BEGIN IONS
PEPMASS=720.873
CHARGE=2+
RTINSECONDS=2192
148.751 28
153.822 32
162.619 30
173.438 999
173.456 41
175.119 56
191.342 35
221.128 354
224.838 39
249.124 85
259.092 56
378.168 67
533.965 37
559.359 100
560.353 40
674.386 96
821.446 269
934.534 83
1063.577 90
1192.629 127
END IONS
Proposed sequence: TFEEIFDLTAVR
Reliability: secure
PTMs: none | Chemical formula: C66H101N15O21
What each peak is:
mz,ion
221.128,a_2
821.446,y_7
1192.629,y_10
559.359,y_5
674.386,y_6
1063.577,y_9
249.124,b_2
934.534,y_8
378.168,b_3
259.092,int. EE
175.119,y_1

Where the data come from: In terms of species, the sample is from Clostridioides difficile 630. Sample conditions: strain: 630; material: cell lysate; extract: RNA-bait pull-down eluate (streptavidin beads). The proteins underwent trypsin digestion. The spectra come from Orbitrap Fusion, and fragmentation was by HCD.